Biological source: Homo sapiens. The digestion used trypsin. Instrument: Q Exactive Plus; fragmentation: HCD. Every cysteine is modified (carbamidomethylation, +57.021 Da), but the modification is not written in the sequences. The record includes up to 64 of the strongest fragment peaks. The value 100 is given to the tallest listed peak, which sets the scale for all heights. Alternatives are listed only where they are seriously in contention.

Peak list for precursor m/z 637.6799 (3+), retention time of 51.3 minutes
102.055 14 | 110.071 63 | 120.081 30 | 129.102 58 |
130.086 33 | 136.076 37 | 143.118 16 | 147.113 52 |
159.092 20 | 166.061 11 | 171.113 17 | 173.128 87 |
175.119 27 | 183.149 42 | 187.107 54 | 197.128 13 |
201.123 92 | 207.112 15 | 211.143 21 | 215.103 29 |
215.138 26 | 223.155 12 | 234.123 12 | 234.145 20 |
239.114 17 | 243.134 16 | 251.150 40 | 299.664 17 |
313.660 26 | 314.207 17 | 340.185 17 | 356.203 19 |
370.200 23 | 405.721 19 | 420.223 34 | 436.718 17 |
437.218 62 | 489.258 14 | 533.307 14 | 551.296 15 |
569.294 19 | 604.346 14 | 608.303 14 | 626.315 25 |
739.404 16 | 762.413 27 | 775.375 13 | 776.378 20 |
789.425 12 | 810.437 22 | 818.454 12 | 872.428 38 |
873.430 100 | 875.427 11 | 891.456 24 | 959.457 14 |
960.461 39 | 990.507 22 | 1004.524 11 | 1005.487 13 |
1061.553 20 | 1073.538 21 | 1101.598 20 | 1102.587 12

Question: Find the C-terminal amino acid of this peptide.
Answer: Lysine, K.

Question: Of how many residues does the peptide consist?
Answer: Residue count: 17.

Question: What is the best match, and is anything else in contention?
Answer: LHHTHIAPLESAAIWSK, probability 99%

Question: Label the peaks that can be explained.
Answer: imm H (110.071), y1-H2O (129.102), y1 (147.113), internal-PL-CO (183.149), b2 (251.150), y3 (420.223), y1-NH3 (130.086), y7 (762.413), b5²⁺ (313.660), internal-LE-CO (215.138), b5 (626.315), y8 (891.456), b6²⁺ (370.200), b7 (810.437), internal-PL (211.143), imm W (159.092), y2 (234.145), y10 (1101.598), b7²⁺ (405.721), internal-PLESAA (569.294), internal-PLE (340.185), internal-HT (239.114), internal-LE (243.134), b6 (739.404), y10²⁺ (551.296), y4 (533.307), b5-H2O (608.303), b4 (489.258), imm E (102.055), y5 (604.346), a2 (223.155)
Probable second peptide in the scan: SILSPGGSCGPIK (2+, m/z 636.84): b2 (201.123), b3 (314.207), y8 (775.375), y9 (872.428), y10 (959.457)